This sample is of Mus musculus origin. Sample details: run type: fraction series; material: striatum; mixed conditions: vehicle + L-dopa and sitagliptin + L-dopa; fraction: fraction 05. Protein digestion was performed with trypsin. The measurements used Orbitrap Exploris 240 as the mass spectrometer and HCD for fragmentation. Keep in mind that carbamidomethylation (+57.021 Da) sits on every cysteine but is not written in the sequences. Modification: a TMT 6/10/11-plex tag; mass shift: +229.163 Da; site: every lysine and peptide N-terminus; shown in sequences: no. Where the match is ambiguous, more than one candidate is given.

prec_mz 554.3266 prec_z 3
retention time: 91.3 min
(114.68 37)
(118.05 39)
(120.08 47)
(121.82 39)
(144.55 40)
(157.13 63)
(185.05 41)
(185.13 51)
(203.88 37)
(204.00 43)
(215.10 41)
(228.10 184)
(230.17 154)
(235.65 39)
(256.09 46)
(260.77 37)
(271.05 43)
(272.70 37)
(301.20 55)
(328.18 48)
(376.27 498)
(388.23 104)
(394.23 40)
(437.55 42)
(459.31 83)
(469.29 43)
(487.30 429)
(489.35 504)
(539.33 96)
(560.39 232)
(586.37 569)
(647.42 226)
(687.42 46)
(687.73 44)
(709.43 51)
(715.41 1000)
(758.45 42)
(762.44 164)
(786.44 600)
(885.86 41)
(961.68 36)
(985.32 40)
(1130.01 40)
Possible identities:
1. ASVVEALDSALK [very strong, 99%]
Mods: only the fixed ones | Elemental formula: C68[13C]8H131N15[15N]2O23 | Bond coverage: 11 of 11 | Protein match: Sorbin and SH3 domain-containing protein 2 (Sorbs2, Q3UTJ2) | Species: Mus musculus | Neutral mass: 1659.958 Da
Peak annotations: 376.27 [y1]; 489.35 [y2]; 560.39 [y3]; 647.42 [y4]; 762.44 [y5]; 301.20 [b1]; 388.23 [b2]; 487.30 [b3]; 586.37 [b4]; 715.41 [b5]; 786.44 [b6]; 469.29 [b3-H2O]; 459.31 [a3]; 687.42 [a5]; 758.45 [a6]; 157.13 [int AL-CO]; 185.13 [int AL]; 328.18 [int VVE]; 230.17 [tag ion]